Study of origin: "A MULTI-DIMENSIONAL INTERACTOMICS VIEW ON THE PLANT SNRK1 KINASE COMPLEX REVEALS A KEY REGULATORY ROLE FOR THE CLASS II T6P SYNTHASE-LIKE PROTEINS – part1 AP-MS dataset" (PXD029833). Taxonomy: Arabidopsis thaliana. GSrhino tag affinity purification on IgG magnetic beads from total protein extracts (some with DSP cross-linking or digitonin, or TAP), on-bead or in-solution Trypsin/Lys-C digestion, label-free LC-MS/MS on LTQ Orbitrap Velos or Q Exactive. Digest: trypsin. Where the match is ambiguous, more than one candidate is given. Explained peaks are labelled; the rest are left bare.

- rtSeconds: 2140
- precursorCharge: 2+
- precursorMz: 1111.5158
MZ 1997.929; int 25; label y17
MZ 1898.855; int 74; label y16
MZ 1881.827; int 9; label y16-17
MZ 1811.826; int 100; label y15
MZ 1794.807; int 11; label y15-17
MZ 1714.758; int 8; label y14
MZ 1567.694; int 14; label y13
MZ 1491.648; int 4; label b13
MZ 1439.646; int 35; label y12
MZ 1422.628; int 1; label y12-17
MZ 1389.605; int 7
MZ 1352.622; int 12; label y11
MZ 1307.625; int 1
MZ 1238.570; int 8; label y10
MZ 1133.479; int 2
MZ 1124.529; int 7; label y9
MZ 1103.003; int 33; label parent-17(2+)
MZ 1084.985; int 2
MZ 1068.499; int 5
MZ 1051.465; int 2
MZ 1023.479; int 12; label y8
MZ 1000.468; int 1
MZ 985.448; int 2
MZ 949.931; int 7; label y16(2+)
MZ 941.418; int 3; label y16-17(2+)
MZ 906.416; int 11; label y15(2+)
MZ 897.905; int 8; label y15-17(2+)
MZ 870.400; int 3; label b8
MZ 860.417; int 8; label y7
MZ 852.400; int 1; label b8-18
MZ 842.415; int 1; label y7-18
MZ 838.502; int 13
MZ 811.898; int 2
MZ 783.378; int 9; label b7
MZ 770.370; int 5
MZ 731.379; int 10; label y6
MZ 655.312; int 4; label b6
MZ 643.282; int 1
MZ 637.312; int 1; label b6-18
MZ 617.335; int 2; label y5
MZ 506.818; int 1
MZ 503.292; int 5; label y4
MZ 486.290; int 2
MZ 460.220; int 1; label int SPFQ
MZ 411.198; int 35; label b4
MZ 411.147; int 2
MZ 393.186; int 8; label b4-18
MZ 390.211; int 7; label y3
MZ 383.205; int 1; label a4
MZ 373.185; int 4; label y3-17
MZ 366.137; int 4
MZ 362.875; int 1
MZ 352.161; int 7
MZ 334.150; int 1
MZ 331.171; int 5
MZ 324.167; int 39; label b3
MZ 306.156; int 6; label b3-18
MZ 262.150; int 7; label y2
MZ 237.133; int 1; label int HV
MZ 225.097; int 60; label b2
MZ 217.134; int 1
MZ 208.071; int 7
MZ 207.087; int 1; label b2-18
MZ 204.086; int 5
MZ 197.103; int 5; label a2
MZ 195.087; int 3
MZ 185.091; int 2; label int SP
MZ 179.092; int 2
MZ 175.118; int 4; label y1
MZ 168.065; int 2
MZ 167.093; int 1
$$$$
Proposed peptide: SHVSPFQSNNTYENNLQSR
Posterior probability: 0.99
Not ruled out: none found
Modified residues: none
Formula: C93H140N30O34
Theoretical neutral mass: 2221.0148 Da
Error: +1.0 ppm
Bonds covered: 17 of 18
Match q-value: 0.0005
Precursor neutral mass: 2221.017 Da